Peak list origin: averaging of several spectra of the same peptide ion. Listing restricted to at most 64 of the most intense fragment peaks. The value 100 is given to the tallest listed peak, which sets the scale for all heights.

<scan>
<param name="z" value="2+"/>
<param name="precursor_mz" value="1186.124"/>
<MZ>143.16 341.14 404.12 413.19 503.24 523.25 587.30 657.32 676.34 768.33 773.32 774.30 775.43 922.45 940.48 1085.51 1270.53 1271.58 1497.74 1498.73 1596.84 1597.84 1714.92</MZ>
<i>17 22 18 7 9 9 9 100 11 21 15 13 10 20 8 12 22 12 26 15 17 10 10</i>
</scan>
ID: AVGLYASLVNINAYHQPGVEAGK (0.90)
Modifications: none
Bond coverage: 9 of 22
Identified fragments: 143.16 is a2; 341.14 is b4; 404.12 is y4; 503.24 is y5; 657.32 is y7; 768.33 is y8-NH3; 775.43 is b8; 922.45 is y9; 1085.51 is y10; 1270.53 is y12; 1271.58 is y12 M+1; 1497.74 is y14; 1498.73 is y14 M+1; 1596.84 is y15; 1597.84 is y15 M+1; 1714.92 is b16

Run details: The sample was taken from Zea mays. Ion dissociation was performed by HCD. Fragment masses are of low resolution, good to about 0.5 m/z.